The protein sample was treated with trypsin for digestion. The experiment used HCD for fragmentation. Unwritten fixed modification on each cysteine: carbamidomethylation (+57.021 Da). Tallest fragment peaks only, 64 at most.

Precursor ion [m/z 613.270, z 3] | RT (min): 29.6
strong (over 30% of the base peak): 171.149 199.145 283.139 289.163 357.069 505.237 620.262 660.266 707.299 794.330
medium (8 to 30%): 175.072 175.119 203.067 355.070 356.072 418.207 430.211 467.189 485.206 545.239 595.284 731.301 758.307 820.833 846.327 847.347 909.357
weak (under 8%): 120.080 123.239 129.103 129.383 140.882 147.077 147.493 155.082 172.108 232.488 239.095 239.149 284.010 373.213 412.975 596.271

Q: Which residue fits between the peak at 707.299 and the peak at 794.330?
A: A gap of 87.031 fits serine (S), residue mass 87.032.

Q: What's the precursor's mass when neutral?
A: Applying (m/z − 1.00728) × 3 yields 1836.788 Da.

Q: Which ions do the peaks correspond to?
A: 175.119 y1, 289.163 y2, 418.207 y3, 505.237 y4, 620.262 y5, 707.299 y6, 794.330 y7, 909.357 y8, 199.145 b2, 171.149 a2, 147.077 int. SS-CO, 155.082 int. PG, 175.072 int. SS, 203.067 int. DS, 283.139 int. PGQ, 430.211 int. PGQF, 545.239 int. PGQFD, 660.266 int. PGQFDD, 120.080 imm. F

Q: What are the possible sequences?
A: VVPGQFDDADSSDSENR (0.90)

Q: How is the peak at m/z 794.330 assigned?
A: m/z 794.330 corresponds to y7, i.e. the last 7 residues (SSDSENR), charge 1+.